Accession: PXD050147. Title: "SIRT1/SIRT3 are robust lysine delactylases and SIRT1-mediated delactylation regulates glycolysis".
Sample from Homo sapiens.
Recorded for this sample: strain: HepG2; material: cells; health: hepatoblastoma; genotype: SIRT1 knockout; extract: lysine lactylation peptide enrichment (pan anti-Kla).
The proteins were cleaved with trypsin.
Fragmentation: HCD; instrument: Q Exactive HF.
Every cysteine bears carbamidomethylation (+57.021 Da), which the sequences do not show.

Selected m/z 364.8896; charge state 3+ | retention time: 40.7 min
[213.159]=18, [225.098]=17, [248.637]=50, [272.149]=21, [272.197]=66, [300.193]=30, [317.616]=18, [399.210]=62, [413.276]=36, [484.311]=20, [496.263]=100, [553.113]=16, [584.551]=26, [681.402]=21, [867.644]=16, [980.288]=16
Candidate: K(lac)VLALPSHR - 0.75
Observed mass: 1091.647 Da
Labelled peaks: y4 (496.263) | a2 (272.197) | y3 (399.210) | y4 2+ (248.637) | b3 (413.276) | b2 (300.193) | b4 (484.311) | int VL (213.159) | int SH (225.098)